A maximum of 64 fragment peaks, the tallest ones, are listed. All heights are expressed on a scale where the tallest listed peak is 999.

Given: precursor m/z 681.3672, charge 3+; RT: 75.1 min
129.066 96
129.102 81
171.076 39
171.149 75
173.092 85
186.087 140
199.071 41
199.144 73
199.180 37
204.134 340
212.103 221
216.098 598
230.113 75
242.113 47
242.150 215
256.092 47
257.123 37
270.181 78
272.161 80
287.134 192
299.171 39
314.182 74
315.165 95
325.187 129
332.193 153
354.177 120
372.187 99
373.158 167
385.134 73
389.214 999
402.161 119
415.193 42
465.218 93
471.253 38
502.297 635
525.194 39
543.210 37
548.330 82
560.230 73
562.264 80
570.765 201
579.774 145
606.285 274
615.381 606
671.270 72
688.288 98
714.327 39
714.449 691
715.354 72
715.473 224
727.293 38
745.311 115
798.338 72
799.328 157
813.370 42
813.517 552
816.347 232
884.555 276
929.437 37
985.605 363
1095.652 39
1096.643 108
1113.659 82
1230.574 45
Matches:
1) TNADSAQGALQTAVVLLGQGK [very strong]
Monoisotopic mass: 2041.0804 Da | Mass error: -0.3 ppm | Share of listed intensity explained: 79% | Organism: Mycobacterium tuberculosis | Residues the ladder does not order: T1-N2, S5-A6, G20-K21
Matched peaks: 129.066 = internal GA, 129.102 = y1-H2O, 171.149 = internal VV-CO, 173.092 = internal TA, 186.087 = internal NA, 199.071 = b2-NH3, 199.144 = internal VV, 204.134 = y2, 212.103 = internal QT-H2O, 216.098 = b2, 230.113 = internal QT, 242.150 = internal LQ, 257.123 = internal AQG, 270.181 = internal AVV, 272.161 = internal TAV, 287.134 = b3, 299.171 = internal LGQ, 314.182 = y3-H2O, 315.165 = y3-NH3, 332.193 = y3, 372.187 = y4-NH3, 385.134 = b4-NH3, 389.214 = y4, 402.161 = b4, 502.297 = y5, 548.330 = y11-H2O 2+, 560.230 = b6, 615.381 = y6, 688.288 = b7, 714.449 = y7, 727.293 = b8-H2O, 745.311 = b8, 798.338 = b9-H2O, 813.517 = y8, 816.347 = b9, 884.555 = y9, 929.437 = b10, 985.605 = y10, 1095.652 = y11-H2O, 1096.643 = y11-NH3, 1113.659 = y11

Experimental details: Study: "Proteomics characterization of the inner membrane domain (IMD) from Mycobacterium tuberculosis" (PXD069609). Taxonomy: Mycobacterium tuberculosis TBR27. Conditions of this sample: material: inner membrane domain fraction; medium: Middlebrook 7H9 with OADC. The proteins had been digested by trypsin. The peptides were measured on Q Exactive.